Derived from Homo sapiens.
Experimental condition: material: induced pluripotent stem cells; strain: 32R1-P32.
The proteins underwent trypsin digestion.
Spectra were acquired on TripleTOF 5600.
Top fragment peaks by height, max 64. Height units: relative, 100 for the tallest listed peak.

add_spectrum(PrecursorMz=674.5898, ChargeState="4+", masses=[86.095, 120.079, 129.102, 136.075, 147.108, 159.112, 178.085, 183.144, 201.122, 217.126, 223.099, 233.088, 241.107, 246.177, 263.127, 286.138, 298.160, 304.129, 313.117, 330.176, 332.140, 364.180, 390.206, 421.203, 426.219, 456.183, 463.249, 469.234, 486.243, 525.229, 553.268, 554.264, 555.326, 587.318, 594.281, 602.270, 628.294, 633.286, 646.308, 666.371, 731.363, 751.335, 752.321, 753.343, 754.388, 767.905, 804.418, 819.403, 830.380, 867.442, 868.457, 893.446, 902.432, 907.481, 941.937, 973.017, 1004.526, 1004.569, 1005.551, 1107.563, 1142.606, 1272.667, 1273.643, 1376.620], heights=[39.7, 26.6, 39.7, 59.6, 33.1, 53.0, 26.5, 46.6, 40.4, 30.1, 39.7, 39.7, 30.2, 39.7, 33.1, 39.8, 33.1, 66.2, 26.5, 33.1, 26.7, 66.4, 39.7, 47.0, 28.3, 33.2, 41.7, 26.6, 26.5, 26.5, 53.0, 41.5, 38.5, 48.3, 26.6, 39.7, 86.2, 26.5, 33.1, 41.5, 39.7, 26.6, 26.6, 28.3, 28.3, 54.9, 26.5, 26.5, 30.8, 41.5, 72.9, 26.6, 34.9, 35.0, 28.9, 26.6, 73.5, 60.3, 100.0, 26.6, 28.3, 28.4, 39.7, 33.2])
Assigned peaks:
246.177  y2 +VK
1004.569  y8
1272.667  y10 +MH
767.905  y12 2+ +YV
973.017  y16 2+
421.203  b4
751.335  b7 +DTN
304.129  b3-H2O
830.380  b8-H2O
646.308  PFWNT internal
86.095  immonium L/I
120.079  immonium F
136.075  immonium Y
Putative IDs:
#1 YSAVDTNPLSLYVMHPFWNTIVK: 0.90
PTMs: none
Formula: C127H187N29O34S
Intensity explained: 21%
Bonds covered: 6 of 22
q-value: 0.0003
Protein: Ethanolaminephosphotransferase 1 (SELENOI, Q9C0D9)
Species: Homo sapiens
Precursor neutral mass: 2694.330 Da